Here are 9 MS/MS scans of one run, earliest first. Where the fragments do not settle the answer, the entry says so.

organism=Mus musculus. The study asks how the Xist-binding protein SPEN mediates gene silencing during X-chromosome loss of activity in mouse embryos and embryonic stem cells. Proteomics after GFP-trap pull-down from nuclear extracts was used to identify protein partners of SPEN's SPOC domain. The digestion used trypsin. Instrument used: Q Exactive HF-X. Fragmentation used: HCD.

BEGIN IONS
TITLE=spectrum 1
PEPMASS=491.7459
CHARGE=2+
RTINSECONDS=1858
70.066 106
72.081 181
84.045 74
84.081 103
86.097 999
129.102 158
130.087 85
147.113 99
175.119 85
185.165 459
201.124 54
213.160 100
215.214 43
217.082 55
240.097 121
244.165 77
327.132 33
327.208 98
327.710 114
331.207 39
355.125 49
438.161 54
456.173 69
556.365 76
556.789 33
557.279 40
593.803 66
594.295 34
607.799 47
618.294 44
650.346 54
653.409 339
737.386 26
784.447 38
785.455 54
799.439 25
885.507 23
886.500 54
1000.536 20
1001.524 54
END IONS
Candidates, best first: {"SGTSEFLNK": "70%", "other": "30%"}
Peak annotations: 86.097 = Imm-L/I, 129.102 = y1-18, 84.081 = Imm-K-17, 147.113 = y1, 130.087 = y1-17, 84.045 = Imm-E-18, 650.346 = y5, 737.386 = y6

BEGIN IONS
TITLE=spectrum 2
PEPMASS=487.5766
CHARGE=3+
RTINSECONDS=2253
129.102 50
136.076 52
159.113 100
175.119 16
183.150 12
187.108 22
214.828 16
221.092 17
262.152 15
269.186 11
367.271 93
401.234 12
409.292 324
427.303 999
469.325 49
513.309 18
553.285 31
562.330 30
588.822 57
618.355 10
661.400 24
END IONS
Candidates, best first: no confident match

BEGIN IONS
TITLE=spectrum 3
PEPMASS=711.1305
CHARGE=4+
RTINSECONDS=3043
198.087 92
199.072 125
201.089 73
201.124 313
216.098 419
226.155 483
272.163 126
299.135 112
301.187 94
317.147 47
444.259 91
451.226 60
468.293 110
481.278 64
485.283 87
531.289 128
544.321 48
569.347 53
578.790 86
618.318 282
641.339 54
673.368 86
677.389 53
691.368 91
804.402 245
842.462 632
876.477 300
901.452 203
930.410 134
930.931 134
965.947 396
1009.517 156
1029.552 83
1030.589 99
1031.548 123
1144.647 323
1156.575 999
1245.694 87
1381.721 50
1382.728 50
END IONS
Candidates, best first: {"NTTPLTRPPPGLTNPKPASPWSSTAPR": "90%"}
Mass error: -0.2 ppm
From protein: Trinucleotide repeat-containing gene 6B protein (Tnrc6b, Q8BKI2)
Position in protein: 1571-1597
Peak annotations: 1156.575 = y11, 842.462 = y24^3+, 226.155 = PK internal, 216.098 = b2, 618.318 = y6, 804.402 = y7, 901.452 = y8, 531.289 = y5, 272.163 = GLT internal, 199.072 = b2-17, 299.135 = b3-18, 468.293 = PLTR internal, 198.087 = b2-18, 691.368 = y13^2+, 444.259 = y4, 1245.694 = b12, 578.790 = y11^2+, 1029.552 = y20^2+, 481.278 = PKPAS internal, 451.226 = y8^2+, 1382.728 = y13 iso1, 1381.721 = y13, 317.147 = b3

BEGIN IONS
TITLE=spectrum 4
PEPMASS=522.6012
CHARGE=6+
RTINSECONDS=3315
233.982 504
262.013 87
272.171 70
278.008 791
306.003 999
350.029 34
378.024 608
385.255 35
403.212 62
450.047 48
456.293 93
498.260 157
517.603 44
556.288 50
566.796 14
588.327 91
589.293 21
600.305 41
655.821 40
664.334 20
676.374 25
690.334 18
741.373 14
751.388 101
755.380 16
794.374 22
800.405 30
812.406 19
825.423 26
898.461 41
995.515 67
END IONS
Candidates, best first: {"ISIQCRSCHNTLTNIAM[Oxidation]RPGLEGYALPR": "60%", "other": "40%"}
Peak annotations: 456.293 = y4, 272.171 = y2, 403.212 = y7^2+, 385.255 = y3, 676.374 = y6

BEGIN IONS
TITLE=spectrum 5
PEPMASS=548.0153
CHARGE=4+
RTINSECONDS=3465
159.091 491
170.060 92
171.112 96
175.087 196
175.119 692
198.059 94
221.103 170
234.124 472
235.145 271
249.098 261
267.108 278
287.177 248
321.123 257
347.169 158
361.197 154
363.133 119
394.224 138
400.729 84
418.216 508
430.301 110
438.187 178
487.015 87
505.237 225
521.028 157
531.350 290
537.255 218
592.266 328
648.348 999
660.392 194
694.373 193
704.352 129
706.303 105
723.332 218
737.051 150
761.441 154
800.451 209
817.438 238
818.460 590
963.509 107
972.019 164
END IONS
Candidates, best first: not identified

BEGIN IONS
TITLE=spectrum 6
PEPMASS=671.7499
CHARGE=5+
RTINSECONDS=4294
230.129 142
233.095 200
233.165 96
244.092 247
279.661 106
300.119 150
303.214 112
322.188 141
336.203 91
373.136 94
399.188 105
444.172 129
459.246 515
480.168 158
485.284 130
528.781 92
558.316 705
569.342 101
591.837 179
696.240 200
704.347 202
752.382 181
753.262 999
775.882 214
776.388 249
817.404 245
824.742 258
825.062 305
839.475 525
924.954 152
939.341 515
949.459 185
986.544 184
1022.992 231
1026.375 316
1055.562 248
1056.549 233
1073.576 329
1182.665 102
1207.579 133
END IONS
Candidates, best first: {"ASEPAGGPRREDIVDTM[Oxidation]VFKPSDVLLVHFR": "90%"}
Mass error: -1.8 ppm
From protein: Ataxin-2-like protein (Atxn2l, Q7TQH0)
Position in protein: 165-194
Peak annotations: 558.316 = y4, 459.246 = y3, 824.742 = b23^3+, 776.388 = b15^2+ iso1, 817.404 = b16-18^2+, 1022.992 = b19^2+, 775.882 = b15^2+, 949.459 = b18^2+, 591.837 = y10^2+, 300.119 = PSD internal, 230.129 = y3^2+, 322.188 = y2, 279.661 = y4^2+, 399.188 = PSDV internal, 1182.665 = y10, 336.203 = y5^2+

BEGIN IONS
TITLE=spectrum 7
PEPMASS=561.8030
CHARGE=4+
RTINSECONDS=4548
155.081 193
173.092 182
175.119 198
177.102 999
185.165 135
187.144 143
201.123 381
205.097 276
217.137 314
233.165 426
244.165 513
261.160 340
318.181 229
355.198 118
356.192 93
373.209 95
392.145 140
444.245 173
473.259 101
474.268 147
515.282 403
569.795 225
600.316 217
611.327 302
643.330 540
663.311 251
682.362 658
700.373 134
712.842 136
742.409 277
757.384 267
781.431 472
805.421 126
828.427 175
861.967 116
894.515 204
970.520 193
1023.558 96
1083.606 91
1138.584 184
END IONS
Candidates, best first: {"GFGFILFKDSSSVEKVLDQK": "60%", "other": "40%"}
Peak annotations: 177.102 = a2, 205.097 = b2, 600.316 = b11^2+, 805.421 = y14^2+, 861.967 = y15^2+
Likely also present: MIAGQVLDINLAAEPK [z=3] - 244.165 = y2, 373.209 = y3, 444.245 = y4, 515.282 = y5, 742.409 = y7, 828.427 = b8, 970.520 = y9, 1083.606 = y10

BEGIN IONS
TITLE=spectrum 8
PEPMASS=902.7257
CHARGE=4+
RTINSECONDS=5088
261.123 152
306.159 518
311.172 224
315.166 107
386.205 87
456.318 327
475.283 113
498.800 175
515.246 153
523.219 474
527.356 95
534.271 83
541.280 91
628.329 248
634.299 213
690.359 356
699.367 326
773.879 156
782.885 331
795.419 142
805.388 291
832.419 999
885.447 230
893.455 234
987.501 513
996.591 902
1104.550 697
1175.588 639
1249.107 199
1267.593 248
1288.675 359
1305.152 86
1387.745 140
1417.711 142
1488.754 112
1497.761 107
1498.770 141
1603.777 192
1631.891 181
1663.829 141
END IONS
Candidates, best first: unidentified
Some peaks fit a peptide that may have been co-isolated: AKDAELAWIDGVLDMR [z=2] - 306.159 = y2, 315.166 = b3, 386.205 = b4, 515.246 = b5, 534.271 = y4, 628.329 = b6, 690.359 = y6, 699.367 = b7, 805.388 = y7, 885.447 = b8, 1104.550 = y9, 1175.588 = y10, 1288.675 = y11, 1417.711 = y12, 1488.754 = y13, 1497.761 = b14, 1603.777 = y14

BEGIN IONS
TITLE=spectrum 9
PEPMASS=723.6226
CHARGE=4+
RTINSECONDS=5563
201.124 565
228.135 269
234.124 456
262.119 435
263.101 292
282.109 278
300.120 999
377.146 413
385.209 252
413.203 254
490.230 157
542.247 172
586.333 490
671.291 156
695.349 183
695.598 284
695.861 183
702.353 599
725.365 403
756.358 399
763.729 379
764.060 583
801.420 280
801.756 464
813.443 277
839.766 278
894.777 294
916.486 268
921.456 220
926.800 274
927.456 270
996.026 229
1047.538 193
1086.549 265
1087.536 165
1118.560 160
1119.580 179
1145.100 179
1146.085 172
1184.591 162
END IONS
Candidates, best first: not identified